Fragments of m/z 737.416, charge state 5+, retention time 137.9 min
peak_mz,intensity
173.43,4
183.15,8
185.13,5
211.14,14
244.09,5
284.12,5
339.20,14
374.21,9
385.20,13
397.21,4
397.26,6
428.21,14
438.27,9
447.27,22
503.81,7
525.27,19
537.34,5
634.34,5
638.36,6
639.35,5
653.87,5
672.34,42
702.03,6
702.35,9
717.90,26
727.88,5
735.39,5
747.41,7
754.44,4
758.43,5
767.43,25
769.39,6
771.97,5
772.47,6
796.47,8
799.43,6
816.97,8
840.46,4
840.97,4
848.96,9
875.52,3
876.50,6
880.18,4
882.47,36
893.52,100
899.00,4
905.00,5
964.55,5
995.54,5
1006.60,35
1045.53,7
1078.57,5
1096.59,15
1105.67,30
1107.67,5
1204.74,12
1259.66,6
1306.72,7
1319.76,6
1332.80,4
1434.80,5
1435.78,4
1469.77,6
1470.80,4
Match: LAQDPFPLYPGELLEKDITPLQVVLPNTALHLK, 90%
Mods: none | Chemical formula: C173H276N40O48 | From protein: Major vault protein (Mvp, Q9EQK5) | Order not fixed by the main ion series: L1-A2, Q3-D4, P10-T19, P20-L21, N27-L30, H31-K33
Fragment annotation: 183.15 is int. PL-CO | 185.13 is b2 | 211.14 is int. PL | 244.09 is int. QD | 284.12 is int. PGE | 339.20 is int. PLQ | 374.21 is int. PLY | 397.21 is int. PGEL | 397.26 is y3 | 428.21 is b4 | 438.27 is int. PLQV | 447.27 is y8++ | 503.81 is y9++ | 525.27 is b5 | 537.34 is int. PLQVV | 634.34 is int. PNTALH | 672.34 is b6 | 769.39 is b7 | 771.97 is y14++ | 772.47 is y14++ isotope | 796.47 is y7 | 875.52 is y8-H2O | 876.50 is y8-NH3 | 880.18 is y24+++ | 882.47 is b8 | 893.52 is y8 | 1006.60 is y9 | 1045.53 is b9 | 1105.67 is y10 | 1204.74 is y11 | 1319.76 is y24++ | 1332.80 is y12 | 1435.78 is b26-NH3++

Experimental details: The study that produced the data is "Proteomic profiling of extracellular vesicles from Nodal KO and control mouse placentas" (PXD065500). Source organism: Mus musculus. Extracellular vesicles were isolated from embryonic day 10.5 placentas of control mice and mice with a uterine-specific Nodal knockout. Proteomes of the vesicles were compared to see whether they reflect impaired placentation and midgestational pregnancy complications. Experimental condition: material: placental extracellular vesicles; time: embryonic day 10.5; extract: size exclusion chromatography EVs, gel band. Protein digestion was performed with trypsin. The mass spectrometer used for acquisition was Orbitrap Fusion.